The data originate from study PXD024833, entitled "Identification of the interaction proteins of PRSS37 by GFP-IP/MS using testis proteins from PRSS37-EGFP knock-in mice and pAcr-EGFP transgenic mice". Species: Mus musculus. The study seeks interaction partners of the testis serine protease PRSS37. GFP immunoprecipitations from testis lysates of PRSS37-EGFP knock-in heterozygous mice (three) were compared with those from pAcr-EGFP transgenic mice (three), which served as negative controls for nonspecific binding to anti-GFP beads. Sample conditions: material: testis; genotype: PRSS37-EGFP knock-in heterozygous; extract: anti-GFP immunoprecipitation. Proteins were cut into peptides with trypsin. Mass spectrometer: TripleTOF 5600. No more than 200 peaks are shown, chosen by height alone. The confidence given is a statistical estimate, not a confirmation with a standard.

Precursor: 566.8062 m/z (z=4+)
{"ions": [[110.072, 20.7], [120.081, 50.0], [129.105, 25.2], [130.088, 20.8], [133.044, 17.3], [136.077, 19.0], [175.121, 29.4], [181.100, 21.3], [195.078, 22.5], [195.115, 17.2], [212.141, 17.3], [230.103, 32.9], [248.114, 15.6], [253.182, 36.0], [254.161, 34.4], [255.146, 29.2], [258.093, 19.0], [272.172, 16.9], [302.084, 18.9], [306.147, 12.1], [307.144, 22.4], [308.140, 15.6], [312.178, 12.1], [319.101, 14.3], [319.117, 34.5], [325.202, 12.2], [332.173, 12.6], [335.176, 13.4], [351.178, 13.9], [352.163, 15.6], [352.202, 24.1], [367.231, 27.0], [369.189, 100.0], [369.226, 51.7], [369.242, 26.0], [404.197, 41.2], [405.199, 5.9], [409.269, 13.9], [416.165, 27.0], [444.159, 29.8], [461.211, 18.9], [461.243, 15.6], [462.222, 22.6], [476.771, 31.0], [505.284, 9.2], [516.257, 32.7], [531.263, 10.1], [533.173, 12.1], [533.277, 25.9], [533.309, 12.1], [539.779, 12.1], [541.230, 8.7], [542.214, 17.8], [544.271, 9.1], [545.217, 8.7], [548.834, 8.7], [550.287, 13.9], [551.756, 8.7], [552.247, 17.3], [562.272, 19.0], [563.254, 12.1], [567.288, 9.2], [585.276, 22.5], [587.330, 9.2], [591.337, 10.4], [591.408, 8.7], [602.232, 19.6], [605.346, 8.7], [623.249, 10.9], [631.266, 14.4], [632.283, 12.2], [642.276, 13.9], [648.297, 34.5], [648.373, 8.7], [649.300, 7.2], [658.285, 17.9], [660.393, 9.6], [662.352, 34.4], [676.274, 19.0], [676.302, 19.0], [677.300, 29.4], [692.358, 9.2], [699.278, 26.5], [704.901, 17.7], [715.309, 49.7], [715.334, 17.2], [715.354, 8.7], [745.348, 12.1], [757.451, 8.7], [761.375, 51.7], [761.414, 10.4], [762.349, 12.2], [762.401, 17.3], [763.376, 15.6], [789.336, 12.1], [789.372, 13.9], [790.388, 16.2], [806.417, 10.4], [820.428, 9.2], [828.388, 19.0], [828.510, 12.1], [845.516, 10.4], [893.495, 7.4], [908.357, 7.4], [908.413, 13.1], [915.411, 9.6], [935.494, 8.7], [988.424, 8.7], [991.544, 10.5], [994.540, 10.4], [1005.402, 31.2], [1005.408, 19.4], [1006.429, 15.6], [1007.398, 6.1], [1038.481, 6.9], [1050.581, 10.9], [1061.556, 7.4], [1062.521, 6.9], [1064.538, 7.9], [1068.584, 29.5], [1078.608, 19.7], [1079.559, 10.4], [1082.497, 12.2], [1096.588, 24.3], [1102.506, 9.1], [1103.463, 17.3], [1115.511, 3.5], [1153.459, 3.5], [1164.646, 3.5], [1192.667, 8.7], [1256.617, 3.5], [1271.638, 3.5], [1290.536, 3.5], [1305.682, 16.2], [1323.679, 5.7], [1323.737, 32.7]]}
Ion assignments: y1 +R 175.121, y2 +P 272.172, y3 +P 369.226, y5 +C[Carbamidomethyl]E 658.285, y6 +G 715.309, y7 +L 828.388, b8^2 476.771, b9^2 +G 505.284, b10 +S 1096.588, b11^2 +L 605.346, b12 +N 1323.737, b12^2 662.352, y2-H2O 254.161, y2-NH3 255.146, y3-NH3 352.202, b3-NH3 409.269, b6-NH3^2 367.231, b8-NH3 935.494, b9-H2O 991.544, b10-NH3 1079.559, b11-NH3 1192.667, b12-H2O 1305.682, int GC[Carbamidomethyl]EP 444.159, imm(C(cam)) 133.044
Possible sequences:
1. RIRPLNSDGSLNLLGC[Carbamidomethyl]EPPR (90%)
Calculated monoisotopic mass: 2263.1855 Da; Bonds covered: 11 of 19; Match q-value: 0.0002; From protein: Serine/threonine-protein kinase MRCK beta (Cdc42bpb, Q7TT50); Precursor neutral mass: 2263.196 Da; Residues whose order the peaks leave open: R1-D8, C16-E17